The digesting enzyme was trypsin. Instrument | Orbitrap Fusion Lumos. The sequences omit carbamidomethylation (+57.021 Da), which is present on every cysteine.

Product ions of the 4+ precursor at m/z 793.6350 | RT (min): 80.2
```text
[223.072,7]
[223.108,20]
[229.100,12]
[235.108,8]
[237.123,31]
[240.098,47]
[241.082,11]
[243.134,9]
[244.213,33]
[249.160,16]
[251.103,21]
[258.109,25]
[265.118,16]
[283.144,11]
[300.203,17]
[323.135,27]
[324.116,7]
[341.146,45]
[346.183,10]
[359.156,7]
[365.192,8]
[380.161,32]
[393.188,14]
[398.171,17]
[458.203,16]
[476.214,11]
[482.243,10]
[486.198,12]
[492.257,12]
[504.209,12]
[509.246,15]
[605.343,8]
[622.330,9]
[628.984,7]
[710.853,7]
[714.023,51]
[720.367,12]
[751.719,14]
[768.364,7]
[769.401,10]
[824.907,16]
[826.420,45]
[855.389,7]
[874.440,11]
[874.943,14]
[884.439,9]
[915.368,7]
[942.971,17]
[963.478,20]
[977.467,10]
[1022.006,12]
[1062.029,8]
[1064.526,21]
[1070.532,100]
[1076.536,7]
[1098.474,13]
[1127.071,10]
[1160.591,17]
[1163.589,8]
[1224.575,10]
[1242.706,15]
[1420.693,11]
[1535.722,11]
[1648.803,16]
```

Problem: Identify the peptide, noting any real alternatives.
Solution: EQTYFSYLPSAHVLDQEVTHGFIYGGGR - near certain

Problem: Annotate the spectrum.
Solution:
1070.532 → y20^2
714.023 → y20^3
240.098 → b2-18
341.146 → b3-18
826.420 → y8
380.161 → int(YFS-18)
237.123 → int(TY-28)
258.109 → b2
1064.526 → y10
251.103 → int(SY)
963.478 → y9
223.108 → int(SY-28)
942.971 → y17^2
398.171 → int(YFS)
1648.803 → y15
265.118 → int(TY)
824.907 → y15^2
509.246 → y5
393.188 → int(PSAH)
751.719 → y21^3
874.943 → y16^2 13C
504.209 → b4-18
492.257 → int(PSAHV)
1022.006 → y19^2
874.440 → y16^2
1535.722 → y14
1420.693 → y13
241.082 → b2-17
1127.071 → y21^2
769.401 → y7
482.243 → y9^2
346.183 → y4
622.330 → y6
605.343 → int(PSAHVL)
235.108 → int(FS)
1163.589 → y11
359.156 → b3
710.853 → y13^2
768.364 → y14^2
628.984 → y17^3

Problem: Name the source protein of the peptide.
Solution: Long-chain-fatty-acid--CoA ligase, putative (EHI_079300, C4M7S1), residues 260 to 287.

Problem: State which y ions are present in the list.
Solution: y4, y5, y6, y7, y8, y9, y10, y11, y13, y14, y15, y16, y17, y19, y20 and y21.